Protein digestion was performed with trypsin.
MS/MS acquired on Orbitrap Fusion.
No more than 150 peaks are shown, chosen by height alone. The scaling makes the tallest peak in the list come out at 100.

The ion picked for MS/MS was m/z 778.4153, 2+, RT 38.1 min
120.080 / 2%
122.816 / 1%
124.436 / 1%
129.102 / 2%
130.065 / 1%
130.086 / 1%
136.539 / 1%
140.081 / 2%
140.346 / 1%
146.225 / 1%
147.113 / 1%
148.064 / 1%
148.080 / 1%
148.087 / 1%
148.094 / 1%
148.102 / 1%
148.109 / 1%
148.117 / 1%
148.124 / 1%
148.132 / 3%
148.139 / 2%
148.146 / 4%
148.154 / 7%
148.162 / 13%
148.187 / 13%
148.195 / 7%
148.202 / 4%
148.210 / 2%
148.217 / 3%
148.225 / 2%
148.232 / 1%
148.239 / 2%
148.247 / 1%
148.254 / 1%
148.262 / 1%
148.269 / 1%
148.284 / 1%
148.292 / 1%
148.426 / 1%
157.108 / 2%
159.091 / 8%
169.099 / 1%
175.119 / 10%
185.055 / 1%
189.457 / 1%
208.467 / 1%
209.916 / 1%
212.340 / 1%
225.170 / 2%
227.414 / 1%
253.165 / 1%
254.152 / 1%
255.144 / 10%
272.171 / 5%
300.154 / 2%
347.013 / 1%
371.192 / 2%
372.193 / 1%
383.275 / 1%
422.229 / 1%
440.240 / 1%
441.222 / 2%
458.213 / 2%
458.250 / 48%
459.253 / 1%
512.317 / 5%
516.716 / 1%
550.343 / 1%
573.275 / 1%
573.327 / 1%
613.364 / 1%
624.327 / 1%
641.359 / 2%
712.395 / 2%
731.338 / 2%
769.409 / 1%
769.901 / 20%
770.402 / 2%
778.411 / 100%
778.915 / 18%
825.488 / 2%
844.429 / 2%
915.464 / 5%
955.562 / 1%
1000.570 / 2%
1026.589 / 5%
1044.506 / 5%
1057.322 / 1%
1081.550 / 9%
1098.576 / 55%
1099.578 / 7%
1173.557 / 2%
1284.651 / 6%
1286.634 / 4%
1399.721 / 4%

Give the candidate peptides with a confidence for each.
RLLEEALSADWPR (99%)

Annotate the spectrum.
{"157.108": "y1-H2O", "159.091": "Imm-W", "175.119": "y1", "253.165": "b2-NH3", "255.144": "y2-NH3", "272.171": "y2", "383.275": "b3", "440.240": "y3-H2O", "441.222": "y3-NH3", "458.250": "y3", "459.253": "y3 13C", "512.317": "b4", "573.275": "y4", "613.364": "a5", "624.327": "b5-NH3", "641.359": "b5", "712.395": "b6", "731.338": "y6", "769.409": "parent-H2O++", "769.901": "parent-NH3++", "770.402": "parent-NH3++ 13C", "778.411": "parent++", "778.915": "parent++ 13C", "825.488": "b7", "844.429": "y7", "915.464": "y8", "1044.506": "y9", "1081.550": "b10-NH3", "1098.576": "b10", "1099.578": "b10 13C", "1173.557": "y10", "1284.651": "b11", "1286.634": "y11", "1399.721": "y12"}